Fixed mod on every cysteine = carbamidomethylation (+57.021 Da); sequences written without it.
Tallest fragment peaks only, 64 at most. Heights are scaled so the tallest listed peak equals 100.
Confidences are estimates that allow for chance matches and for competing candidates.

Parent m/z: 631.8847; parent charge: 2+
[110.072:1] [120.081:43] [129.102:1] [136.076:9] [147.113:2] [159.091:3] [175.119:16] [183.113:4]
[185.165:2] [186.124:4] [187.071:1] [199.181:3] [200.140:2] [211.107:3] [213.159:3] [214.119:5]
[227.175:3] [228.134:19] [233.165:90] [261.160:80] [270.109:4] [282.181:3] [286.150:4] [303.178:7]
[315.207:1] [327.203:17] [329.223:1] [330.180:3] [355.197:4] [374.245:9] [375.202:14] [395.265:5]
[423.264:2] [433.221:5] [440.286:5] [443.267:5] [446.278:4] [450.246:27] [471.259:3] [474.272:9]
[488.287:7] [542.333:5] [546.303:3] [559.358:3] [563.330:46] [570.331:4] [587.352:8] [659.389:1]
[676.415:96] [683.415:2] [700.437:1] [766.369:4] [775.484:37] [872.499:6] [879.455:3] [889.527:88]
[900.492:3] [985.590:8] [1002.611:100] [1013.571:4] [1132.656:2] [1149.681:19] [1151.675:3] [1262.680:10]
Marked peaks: imm(F) 120.08; y1 175.12; int(VI-CO) 185.17; int(NV-CO) 186.12; int(IL-CO) 199.18; int(LN-CO) 200.14; int(VI) 213.16; int(NV) 214.12; int(IL) 227.18; int(LN) 228.13; a2 233.17; b2 261.16; y2-NH3 286.15; y2 303.18; int(LNV) 327.20; b3 374.25; int(FLN) 375.20; y3-NH3 433.22; int(LNVI) 440.29; y3 450.25; b4-NH3 471.26; int(FLNV) 474.27; b4 488.29; y4-NH3 546.30; a5 559.36; y4 563.33; b5-NH3 570.33; b5 587.35; y5-NH3 659.39; y5 676.42; b6-NH3 683.42; b6 700.44; y6 775.48; y7-NH3 872.50; y7 889.53; y8-NH3 985.59; y8 1002.61; y9-NH3 1132.66; y9 1149.68
Match: IFLNVILFQR
Chance of being right: 0.99
Mods: none
Formula: C62H99N15O13
Theoretical neutral mass: 1261.7547 Da
Precursor mass error: +0.1 ppm
Intensity explained: 90%
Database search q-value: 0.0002
Protein: Nucleoporin POM33 (SMACR_00774, A0A8S8ZVA8)
Protein positions: 196-205
Observed mass: 1261.755 Da
Order taken from the database: none

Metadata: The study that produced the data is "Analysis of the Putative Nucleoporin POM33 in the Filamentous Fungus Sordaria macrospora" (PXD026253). Sample organism: Sordaria macrospora. Protein cleavage by trypsin. Instrument of acquisition: Q Exactive HF. The software merged each recognised isotope cluster into one peak at charge 1.